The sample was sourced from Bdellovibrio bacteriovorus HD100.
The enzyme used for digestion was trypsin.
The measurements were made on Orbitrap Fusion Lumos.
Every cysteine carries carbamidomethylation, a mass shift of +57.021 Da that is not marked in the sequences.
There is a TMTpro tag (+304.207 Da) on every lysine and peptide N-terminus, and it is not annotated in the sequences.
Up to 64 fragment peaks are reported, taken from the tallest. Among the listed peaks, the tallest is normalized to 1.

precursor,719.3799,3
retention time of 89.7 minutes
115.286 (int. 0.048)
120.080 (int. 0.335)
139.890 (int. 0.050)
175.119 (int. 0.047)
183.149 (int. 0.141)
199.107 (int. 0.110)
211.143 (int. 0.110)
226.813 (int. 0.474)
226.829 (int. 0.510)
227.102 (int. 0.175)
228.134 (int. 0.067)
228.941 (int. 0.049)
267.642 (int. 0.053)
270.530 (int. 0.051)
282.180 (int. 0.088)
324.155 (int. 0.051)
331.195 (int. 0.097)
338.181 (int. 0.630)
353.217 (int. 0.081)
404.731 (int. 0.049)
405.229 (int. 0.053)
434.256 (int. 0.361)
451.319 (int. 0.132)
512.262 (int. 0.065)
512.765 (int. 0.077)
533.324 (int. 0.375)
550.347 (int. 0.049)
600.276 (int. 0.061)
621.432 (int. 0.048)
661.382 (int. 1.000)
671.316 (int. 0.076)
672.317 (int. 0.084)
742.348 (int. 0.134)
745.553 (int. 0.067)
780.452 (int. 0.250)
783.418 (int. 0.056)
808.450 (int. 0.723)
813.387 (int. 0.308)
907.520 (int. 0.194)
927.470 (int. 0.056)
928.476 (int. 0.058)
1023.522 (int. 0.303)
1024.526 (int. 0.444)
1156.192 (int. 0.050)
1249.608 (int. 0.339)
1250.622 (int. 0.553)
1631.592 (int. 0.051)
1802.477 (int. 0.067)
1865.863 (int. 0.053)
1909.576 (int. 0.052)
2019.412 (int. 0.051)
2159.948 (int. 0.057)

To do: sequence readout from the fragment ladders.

The precursor's neutral mass is 2155.118 Da, given m/z 719.3799 and charge 3+.

The y-ion series, read from the C-terminus, with a start of 19.018 (water plus a proton):
y1 175.119: +156.101 = R
y2 338.181: +163.062 = Y
y4 600.276: +262.095 = a gap (could be D + F, or M + M, in either order)
y5 671.316: +71.040 = A
y6 742.348: +71.032 = A
y7 813.387: +71.039 = A
y9 1023.522: +210.135 = a gap (could be L/I + P, in either order)
y11 1249.608: +226.086 = a gap (could be E + P, in either order)
What remains between the final y ion and the whole peptide (MH+)? 906.52 = residues left unassigned

The b-ion series, read from the N-terminus, with a start of 1.007 (one proton):
b1 434.256: +433.249 = E with the terminal +304.21
b2 533.324: +99.068 = V
b3 661.382: +128.058 = Q
b4 808.450: +147.068 = F
b5 907.520: +99.070 = V

Result: EVQFV[226.086][210.135]AAA[262.095]YR, incomplete where a mass is shown.

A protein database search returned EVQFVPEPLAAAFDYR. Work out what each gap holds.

226.086: PE, 226.095 by calculation
210.135: PL, 210.137 by calculation
262.095: FD, 262.095 by calculation
Calculated mass 2155.127 Da; observed 2155.118 Da.

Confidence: very strong, 99%
Labelled peaks:
mz,ion
175.119,y1 +R
338.181,y2 +Y
600.276,y4 +FD
671.316,y5 +A
742.348,y6 +A
813.387,y7 +A
1023.522,y9 +PL
512.262,y9^2
1249.608,y11 +PE
434.256,b1 +E
533.324,b2 +V
661.382,b3 +Q
808.450,b4 +F
907.520,b5 +V
780.452,a4
183.149,PL-CO internal
199.107,PE-CO internal
211.143,PL internal
227.102,PE internal
228.134,VQ internal
282.180,PLA internal
324.155,PEP internal
353.217,PLAA internal
120.080,imm(F)
512.765,y9^2 isotope